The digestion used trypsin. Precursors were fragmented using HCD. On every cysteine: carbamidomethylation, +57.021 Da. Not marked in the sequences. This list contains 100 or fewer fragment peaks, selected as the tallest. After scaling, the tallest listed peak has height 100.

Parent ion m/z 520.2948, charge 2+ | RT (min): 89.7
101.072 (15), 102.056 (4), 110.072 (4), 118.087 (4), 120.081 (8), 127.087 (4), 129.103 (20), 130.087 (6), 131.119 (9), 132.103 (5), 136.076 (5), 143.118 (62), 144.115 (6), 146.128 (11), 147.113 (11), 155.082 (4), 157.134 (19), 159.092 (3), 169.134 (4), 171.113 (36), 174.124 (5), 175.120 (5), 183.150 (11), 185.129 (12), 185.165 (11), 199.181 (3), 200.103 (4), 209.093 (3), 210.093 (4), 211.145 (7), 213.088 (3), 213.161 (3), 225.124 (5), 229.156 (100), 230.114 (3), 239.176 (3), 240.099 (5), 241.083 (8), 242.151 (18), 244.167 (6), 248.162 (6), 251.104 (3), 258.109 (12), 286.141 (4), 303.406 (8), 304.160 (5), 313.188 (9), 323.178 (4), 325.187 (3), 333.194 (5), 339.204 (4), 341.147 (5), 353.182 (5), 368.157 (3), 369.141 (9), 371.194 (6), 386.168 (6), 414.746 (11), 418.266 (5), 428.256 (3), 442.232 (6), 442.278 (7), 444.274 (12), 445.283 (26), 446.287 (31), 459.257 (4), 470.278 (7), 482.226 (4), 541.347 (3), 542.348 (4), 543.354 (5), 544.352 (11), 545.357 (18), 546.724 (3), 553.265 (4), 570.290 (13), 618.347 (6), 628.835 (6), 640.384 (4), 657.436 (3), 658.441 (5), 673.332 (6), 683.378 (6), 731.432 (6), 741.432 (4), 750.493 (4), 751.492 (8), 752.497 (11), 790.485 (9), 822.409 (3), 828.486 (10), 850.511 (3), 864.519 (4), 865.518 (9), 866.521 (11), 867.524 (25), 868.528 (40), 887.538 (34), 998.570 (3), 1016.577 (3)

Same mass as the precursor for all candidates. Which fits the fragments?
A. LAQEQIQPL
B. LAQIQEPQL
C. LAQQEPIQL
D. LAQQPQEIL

A fits best. How many b and y ions match? 7 for A, 4 for B, 4 for C and 3 for D.

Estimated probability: 0.99
Ion assignments: y2 229.156; a2 157.134; imm(Q) 101.072; b5 570.290; b2 185.129; b3 313.188; y2-H2O 211.145; b4 442.232; b6 683.378; y1 132.103; imm(E) 102.056; y3-H2O 339.204; b5-NH3 553.265